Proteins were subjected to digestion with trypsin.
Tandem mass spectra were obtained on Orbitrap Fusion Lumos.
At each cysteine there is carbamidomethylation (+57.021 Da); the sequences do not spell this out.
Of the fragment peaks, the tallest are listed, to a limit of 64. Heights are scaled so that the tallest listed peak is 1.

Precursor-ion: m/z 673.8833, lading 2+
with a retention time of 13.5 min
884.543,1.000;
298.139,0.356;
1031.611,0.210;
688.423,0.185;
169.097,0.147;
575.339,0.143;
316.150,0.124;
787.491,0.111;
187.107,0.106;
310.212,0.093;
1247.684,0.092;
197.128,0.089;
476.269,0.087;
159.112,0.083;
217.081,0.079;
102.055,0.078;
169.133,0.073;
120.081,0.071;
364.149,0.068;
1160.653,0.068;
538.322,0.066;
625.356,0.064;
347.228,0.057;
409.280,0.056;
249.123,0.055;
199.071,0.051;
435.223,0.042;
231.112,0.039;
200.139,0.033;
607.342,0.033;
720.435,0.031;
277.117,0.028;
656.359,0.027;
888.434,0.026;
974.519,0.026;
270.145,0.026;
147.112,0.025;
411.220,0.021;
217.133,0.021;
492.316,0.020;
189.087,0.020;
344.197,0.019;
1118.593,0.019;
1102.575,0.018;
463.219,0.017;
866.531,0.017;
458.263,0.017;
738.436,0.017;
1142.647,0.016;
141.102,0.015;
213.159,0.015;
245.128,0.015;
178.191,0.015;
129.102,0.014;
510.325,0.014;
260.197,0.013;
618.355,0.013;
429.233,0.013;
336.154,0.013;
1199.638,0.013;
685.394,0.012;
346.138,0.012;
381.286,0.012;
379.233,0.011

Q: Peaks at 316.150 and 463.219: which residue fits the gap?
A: The gap comes to 147.069. The residue that fits is phenylalanine (F), residue mass 147.068.

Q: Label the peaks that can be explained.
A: y1 +K at 147.112; y2 +L at 260.197; y3 +S at 347.228; y4 +E at 476.269; y5 +V at 575.339; y6 +I at 688.423; y7 +V at 787.491; y8 +P at 884.543; y9 +F at 1031.611; y10 +E at 1160.653; y11 +S at 1247.684; b2 +VS at 187.107; b3 +E at 316.150; b4 +F at 463.219; y1-H2O at 129.102; y4-H2O at 458.263; y8-H2O at 866.531; y10-H2O at 1142.647; b2-H2O at 169.097; b3-H2O at 298.139; a2 at 159.112; a4 at 435.223; internal PV-CO at 169.133; internal SE-CO at 189.087; internal PV at 197.128; internal SE-H2O at 199.071; internal VI at 213.159; internal SE at 217.081; internal FP-CO at 217.133; internal FP at 245.128; internal EF-CO at 249.123; internal EF at 277.117; internal PVI at 310.212; internal FPV at 344.197; internal SEF-H2O at 346.138; internal SEF at 364.149; internal PVIV at 409.280; internal IVES at 429.233; internal PVIVE at 538.322; internal PVIVES at 625.356; immonium E at 102.055; immonium F at 120.081

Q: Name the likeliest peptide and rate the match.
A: VSEFPVIVESLK (high)

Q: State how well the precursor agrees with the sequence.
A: The calculated m/z is 673.8819, so the error is +2.0 ppm.